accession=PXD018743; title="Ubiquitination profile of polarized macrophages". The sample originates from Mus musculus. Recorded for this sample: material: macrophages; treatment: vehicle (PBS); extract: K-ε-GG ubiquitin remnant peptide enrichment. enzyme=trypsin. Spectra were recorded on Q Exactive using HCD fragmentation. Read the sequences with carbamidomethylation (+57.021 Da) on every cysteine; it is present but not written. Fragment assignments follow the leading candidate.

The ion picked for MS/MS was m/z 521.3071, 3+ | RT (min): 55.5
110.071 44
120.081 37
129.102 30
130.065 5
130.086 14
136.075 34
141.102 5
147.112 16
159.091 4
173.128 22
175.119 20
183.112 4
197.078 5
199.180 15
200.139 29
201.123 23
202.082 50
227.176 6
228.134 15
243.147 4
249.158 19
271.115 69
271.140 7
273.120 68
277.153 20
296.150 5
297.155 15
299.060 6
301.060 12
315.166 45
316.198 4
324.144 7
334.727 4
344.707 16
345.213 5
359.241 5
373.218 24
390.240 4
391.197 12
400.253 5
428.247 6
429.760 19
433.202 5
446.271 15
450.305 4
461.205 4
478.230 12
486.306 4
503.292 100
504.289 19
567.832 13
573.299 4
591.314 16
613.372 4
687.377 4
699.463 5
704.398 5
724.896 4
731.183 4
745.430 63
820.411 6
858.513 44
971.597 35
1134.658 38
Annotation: 503.292: y5; 745.430: y6; 202.082: internal SN; 315.166: b3; 858.513: y7; 1134.658: y9; 971.597: y8; 136.075: imm Y; 200.139: internal NI-CO; 373.218: y6(2+); 201.123: b2; 173.128: a2; 277.153: internal IY; 175.119: y1; 429.760: y7(2+); 249.158: internal IY-CO; 591.314: b5; 446.271: y4; 228.134: internal NI; 199.180: internal LI-CO; 297.155: b3-H2O; 567.832: y9(2+); 478.230: internal SNIY; 391.197: internal NIY; 227.176: internal LI; 428.247: b4; 704.398: b6; 400.253: a4; 359.241: y3; 243.147: y5-H2O(2+); 183.112: b2-H2O; 573.299: b5-H2O; 687.377: b6-NH3; 390.240: internal IYL; 486.306: y8(2+)
Sequence: ISNIYLIK[GG]GSALR
Conf.: confident
PTMs: a diglycine remnant of ubiquitin on K8; Chemical formula: C70H120N20O20; Bonds covered: 10 of 12; Termini: one end was not made by the enzyme